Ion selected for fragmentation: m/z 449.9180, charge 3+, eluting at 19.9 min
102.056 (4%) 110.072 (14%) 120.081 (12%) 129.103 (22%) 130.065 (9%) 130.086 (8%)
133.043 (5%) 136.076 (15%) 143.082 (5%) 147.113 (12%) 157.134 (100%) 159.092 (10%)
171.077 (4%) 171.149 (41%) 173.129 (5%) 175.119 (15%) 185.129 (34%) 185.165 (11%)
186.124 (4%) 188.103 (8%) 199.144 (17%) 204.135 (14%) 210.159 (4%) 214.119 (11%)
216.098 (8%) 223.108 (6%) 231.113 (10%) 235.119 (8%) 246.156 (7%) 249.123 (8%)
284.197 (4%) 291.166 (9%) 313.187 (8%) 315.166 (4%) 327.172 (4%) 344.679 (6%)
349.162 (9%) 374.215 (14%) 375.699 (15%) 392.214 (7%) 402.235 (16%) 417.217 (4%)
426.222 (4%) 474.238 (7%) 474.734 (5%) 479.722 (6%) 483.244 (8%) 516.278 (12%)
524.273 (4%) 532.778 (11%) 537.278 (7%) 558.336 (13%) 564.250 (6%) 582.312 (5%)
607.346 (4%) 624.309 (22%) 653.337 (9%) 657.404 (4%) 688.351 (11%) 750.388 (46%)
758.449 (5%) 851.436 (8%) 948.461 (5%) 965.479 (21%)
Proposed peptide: ALVLNSPHNPTGK
Reliability: confident
Molecular formula: C59H98N18O18
Monoisotopic mass: 1346.7306 Da
Error: +1.1 ppm
Intensity explained: 47%
Bonds covered: 8 of 12
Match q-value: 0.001
Measured neutral mass: 1346.732 Da
Interpreted peaks: a2 157.134 | y7 750.388 | b2 185.129 | y1-H2O 129.103 | y4 402.235 | y7 2+ 375.699 | y2 204.135 | imm(H) 110.072 | y1 147.113 | y5 516.278 | y10 2+ 532.778 | int. PHN 349.162 | y6 653.337 | y1-NH3 130.086 | int. PH 235.119 | y11 2+ 582.312 | y6 2+ 327.172 | int. LNS 315.166 | y2-H2O 186.124 | b3 284.197

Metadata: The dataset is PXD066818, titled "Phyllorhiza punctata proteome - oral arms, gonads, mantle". Proteins were cut into peptides with trypsin. Mass spectrometer used: Q Exactive HF.